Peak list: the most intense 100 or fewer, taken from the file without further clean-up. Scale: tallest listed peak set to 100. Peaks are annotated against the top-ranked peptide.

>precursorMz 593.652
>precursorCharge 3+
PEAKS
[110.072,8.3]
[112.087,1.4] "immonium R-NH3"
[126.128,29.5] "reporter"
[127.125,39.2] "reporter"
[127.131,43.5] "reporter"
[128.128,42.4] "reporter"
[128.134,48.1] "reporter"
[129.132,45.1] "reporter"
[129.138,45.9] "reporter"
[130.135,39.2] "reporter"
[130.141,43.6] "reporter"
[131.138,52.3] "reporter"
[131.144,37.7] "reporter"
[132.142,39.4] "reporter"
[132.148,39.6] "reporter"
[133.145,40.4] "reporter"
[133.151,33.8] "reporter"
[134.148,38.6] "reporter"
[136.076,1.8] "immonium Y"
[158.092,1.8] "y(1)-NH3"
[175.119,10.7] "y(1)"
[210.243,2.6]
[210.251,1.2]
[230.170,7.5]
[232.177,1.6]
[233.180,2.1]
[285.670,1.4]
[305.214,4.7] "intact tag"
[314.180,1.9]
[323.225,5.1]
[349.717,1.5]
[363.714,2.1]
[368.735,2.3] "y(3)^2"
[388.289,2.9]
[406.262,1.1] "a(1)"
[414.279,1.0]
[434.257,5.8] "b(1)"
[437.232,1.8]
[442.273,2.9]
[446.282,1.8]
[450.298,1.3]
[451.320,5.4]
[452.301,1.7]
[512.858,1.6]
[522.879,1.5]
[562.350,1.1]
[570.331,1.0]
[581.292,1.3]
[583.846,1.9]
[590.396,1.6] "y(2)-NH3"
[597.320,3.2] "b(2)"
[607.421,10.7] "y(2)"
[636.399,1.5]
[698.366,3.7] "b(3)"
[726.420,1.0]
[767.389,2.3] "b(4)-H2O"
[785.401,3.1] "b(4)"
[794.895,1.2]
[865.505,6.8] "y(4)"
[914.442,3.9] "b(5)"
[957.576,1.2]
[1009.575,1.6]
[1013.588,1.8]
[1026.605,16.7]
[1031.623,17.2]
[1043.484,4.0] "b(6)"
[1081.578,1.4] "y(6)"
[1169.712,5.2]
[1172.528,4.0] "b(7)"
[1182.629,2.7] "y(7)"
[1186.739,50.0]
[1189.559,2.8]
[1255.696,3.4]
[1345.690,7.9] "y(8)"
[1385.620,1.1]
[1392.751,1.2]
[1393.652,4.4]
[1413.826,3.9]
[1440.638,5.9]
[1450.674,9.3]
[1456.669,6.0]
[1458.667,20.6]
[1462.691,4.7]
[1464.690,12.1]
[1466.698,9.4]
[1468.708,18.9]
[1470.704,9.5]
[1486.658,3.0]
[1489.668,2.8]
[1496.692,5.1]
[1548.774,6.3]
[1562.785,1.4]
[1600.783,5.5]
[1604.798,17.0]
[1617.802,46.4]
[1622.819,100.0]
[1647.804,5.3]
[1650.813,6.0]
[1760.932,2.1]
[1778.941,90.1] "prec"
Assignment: (tmtpro)-EYTSEEEK(tmtpro)R (prob. 90%)
Modifications: a TMTpro tag on the N-terminus and a TMTpro tag on K8
Calculated monoisotopic mass: 1777.9343 Da
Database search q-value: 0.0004
Species: Python bivittatus

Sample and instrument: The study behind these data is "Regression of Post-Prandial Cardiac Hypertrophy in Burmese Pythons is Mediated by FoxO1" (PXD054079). Species sampled: Python bivittatus. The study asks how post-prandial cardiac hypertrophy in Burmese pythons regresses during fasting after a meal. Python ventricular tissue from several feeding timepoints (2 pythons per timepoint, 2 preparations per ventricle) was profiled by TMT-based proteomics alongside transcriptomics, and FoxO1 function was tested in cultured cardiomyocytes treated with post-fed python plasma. Sample conditions: material: heart ventricle tissue; mixed: pooled feeding timepoints (TMT multiplex). Digestion: trypsin. For these measurements the instrument was Q Exactive HF-X. Note that fragments of known charge are reported as if singly charged.